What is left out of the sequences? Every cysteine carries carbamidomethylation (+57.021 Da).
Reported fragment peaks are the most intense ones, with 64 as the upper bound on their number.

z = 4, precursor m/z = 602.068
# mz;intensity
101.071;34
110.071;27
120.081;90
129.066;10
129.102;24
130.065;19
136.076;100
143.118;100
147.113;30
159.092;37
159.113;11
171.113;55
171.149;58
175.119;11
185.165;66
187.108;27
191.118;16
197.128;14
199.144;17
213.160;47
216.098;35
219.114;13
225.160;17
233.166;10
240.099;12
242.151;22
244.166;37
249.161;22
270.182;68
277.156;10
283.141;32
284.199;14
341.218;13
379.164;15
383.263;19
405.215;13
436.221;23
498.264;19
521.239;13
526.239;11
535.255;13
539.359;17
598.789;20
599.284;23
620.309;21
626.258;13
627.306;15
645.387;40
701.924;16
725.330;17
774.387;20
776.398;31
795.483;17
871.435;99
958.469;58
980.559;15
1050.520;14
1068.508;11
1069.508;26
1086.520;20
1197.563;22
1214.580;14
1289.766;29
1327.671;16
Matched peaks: 101.07 is Imm-Q; 110.07 is Imm-H; 120.08 is Imm-F; 129.10 is y1-H2O; 136.08 is Imm-Y; 143.12 is a2; 147.11 is y1; 171.11 is b2; 185.17 is LV-CO internal; 191.12 is AF-CO internal; 213.16 is LV internal; 216.10 is SQ internal; 219.11 is AF internal; 242.15 is LQ internal; 249.16 is YL-CO internal; 270.18 is b3; 277.16 is YL internal; 284.20 is LVA internal; 379.16 is SQY internal; 383.26 is b4; 405.22 is QYL internal; 436.22 is y7^2; 498.26 is y4; 535.26 is y9-NH3^2; 598.79 is y10-H2O^2; 599.28 is y10-NH3^2; 626.26 is PFEDH internal; 627.31 is y5; 725.33 is PFEDHV internal; 774.39 is y6; 871.44 is y7; 958.47 is y8; 1068.51 is y9-H2O; 1069.51 is y9-NH3; 1086.52 is y9; 1197.56 is y10-NH3; 1214.58 is y10; 1327.67 is y11
Best hit: GLVLVAFSQYLQQSPFEDHVK - near certain
Modifications: none
Calculated monoisotopic mass: 2404.2427 Da
Explained intensity: 69%
Bonds covered: 12 of 20
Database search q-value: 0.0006
From protein: Albumin (ALB, A0A6J2DJK1)
Position in protein: 45-65
Organism: Zalophus californianus
Neutral mass: 2404.243 Da
Order not fixed by the main ion series: G1-L2, V5-Y10, D18-V20

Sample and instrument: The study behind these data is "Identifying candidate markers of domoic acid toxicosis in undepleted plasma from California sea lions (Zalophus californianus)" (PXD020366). Sample source (organism): Zalophus californianus. Recorded for this sample: material: plasma, undepleted. Cleaved with trypsin. Spectrometer: Orbitrap Fusion Lumos.